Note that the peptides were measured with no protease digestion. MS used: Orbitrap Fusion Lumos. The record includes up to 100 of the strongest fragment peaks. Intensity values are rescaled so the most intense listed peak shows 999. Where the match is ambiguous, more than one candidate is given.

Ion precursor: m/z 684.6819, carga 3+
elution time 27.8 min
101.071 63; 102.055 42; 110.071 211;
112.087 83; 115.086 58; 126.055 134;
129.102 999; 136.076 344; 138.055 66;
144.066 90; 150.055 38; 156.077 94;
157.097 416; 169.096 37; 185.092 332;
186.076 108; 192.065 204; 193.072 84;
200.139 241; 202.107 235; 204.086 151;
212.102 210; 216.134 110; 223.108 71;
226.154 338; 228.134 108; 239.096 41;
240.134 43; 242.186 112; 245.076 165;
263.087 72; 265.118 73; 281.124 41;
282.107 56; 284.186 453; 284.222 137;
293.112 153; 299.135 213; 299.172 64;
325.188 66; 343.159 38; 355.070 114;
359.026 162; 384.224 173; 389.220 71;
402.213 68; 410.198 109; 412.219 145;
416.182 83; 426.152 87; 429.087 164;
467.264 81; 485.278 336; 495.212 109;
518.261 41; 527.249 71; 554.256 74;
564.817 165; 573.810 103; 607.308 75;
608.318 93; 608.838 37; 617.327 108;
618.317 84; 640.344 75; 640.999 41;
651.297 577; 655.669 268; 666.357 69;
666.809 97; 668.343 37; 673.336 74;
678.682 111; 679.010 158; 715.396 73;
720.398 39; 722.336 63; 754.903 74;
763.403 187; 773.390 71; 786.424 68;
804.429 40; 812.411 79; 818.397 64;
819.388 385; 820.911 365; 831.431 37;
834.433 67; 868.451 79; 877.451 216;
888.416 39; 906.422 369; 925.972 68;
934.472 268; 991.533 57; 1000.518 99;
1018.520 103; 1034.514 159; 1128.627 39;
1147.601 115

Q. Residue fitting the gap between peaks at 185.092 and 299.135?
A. With a residue mass of 114.043, asparagine (N) matches the gap of 114.043.

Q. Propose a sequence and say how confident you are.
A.
1. SPNIDYSKIKSPAPKYED [0.99]

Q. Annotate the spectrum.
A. 651.297 (y5) | 157.097 (a2) | 819.388 (y7) | 906.422 (y8) | 820.911 (y14^2+) | 136.076 (imm(Y)) | 226.154 (internal-PK) | 185.092 (b2) | 655.669 (y17^3+) | 934.472 (y16^2+) | 200.139 (internal-NI-CO) | 877.451 (y15^2+) | 299.135 (b3) | 212.102 (internal-PN) | 763.403 (y13^2+) | 384.224 (a4) | 245.076 (y2-H2O) | 1034.514 (y9) | 679.010 (prec-NH3^3+) | 293.112 (internal-YE) | 412.219 (b4) | 1147.601 (y10) | 242.186 (internal-KI) | 678.682 (prec-H2O^3+) | 216.134 (internal-SK) | 410.198 (y7^2+) | 228.134 (internal-NI) | 617.327 (b11^2+) | 573.810 (b10^2+) | 1018.520 (b9) | 1000.518 (b9-H2O) | 608.318 (b11-H2O^2+) | 426.152 (y3) | 868.451 (y15-H2O^2+) | 265.118 (internal-YE-CO) | 263.087 (y2) | 527.249 (b5) | 389.220 (internal-PKY) | 925.972 (y16-NH3^2+) | 325.188 (internal-PNI) | 722.336 (y6) | 282.107 (b3-NH3) | 102.055 (imm(E)) | 518.261 (internal-PKYE) | 281.124 (b3-H2O) | 888.416 (b8-NH3) | 343.159 (internal-NID) | 169.096 (internal-PA)